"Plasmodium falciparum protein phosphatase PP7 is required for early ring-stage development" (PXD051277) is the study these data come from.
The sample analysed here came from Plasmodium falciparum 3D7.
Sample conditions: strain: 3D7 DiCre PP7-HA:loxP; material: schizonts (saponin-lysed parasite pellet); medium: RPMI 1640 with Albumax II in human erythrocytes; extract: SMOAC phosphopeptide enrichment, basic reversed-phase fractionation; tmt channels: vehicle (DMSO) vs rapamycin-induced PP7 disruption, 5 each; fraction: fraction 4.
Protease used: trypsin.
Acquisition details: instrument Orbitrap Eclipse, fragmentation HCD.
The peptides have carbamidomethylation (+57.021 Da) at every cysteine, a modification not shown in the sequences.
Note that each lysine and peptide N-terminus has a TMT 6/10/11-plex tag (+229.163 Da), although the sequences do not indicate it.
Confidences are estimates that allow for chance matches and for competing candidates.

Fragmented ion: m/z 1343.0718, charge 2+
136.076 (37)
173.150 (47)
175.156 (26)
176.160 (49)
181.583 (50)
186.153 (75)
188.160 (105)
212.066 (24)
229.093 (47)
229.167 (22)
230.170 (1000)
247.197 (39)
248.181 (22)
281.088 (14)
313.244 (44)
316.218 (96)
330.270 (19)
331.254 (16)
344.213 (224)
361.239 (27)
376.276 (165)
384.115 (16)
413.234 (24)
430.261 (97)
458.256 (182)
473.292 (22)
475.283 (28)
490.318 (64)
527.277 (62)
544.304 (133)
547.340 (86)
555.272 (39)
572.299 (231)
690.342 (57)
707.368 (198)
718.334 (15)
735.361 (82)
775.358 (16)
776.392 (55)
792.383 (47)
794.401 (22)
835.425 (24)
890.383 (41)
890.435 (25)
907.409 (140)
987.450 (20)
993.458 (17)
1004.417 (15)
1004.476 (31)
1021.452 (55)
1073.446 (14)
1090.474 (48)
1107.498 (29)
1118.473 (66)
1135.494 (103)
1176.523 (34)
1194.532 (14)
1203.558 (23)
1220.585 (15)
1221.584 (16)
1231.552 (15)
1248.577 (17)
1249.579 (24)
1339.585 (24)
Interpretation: NNNYGDNNIYGDNNS(ph)CGNK (0.95)
PTMs: phosphorylation on S15
Formula: C100[13C]8H164N31[15N]2O43PS
Calculated mass: 2684.1328 Da
Error: -1.4 ppm
Explained intensity: 80%
Species: Plasmodium falciparum
Peaks accounted for: y1 (376.276); y2 (490.318); y3 (547.340); y4 (707.368); b1 (344.213); b2 (458.256); b3 (572.299); b4 (735.361); b5 (792.383); b6 (907.409); b7 (1021.452); b8 (1135.494); b9 (1248.577); y2-NH3 (473.292); y4-NH3 (690.342); y5-H3PO4 (776.392); y6-H3PO4 (890.435); y7-H3PO4 (1004.476); y9-H3PO4 (1176.523); y10-H3PO4 (1339.585); b3-NH3 (555.272); b4-NH3 (718.334); b5-NH3 (775.358); b6-NH3 (890.383); b7-NH3 (1004.417); b8-NH3 (1118.473); b9-NH3 (1231.552); a1 (316.218); a2 (430.261); a3 (544.304); a7 (993.458); a8 (1107.498); a9 (1220.585); internal-NN (229.093); immonium Y (136.076); intact tag (230.170); a9 M+1 (1221.584); b9 M+1 (1249.579)